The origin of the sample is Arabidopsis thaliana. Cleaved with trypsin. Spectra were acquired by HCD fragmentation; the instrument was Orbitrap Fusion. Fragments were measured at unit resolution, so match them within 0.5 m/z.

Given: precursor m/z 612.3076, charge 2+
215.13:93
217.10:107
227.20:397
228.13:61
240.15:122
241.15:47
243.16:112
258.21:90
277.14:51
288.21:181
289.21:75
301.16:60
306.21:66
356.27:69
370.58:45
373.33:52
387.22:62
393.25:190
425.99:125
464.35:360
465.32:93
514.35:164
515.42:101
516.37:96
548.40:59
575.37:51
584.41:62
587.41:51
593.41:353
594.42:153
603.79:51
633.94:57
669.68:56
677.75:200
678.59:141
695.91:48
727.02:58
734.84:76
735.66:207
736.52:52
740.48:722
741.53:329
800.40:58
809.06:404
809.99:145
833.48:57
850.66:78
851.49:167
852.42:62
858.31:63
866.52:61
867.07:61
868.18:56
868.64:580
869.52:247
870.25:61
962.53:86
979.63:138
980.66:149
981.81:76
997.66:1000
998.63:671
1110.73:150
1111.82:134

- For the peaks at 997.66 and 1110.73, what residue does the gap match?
  Subtraction gives 113.07, which matches the residue mass of leucine or isoleucine (L/I) (113.08).

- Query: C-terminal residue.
  Arginine, symbol R.

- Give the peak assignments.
  997.66 y8; 740.48 y6; 998.63 y8 M+1; 868.64 y7; 227.20 b2; 464.35 y4; 593.41 y5; 741.53 y6 M+1; 869.52 y7 M+1; 393.25 y3; 288.21 y2-H2O or y5-H2O(2+); 851.49 y7-NH3; 594.42 y5 M+1; 1110.73 y9; 979.63 y8-H2O; 425.99 y7-H2O(2+); 465.32 y4 M+1; 850.66 y7-H2O; 356.27 b3; 306.21 y2; 852.42 y7-NH3 M+1; 575.37 y5-H2O

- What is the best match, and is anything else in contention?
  {"LLEQFEASMR": "99%"}

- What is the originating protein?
  ATP-dependent RNA helicase DEAH11, chloroplastic (At4g01020, P0CE10), residues 1586 to 1595 (not unique: other genes encoding it, 7).

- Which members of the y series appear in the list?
  y2, y3, y4, y5, y6, y7, y8 and y9.

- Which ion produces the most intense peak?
  Peak m/z 997.66 -> y8: the last 8 residues (EQFEASMR), charge 1+.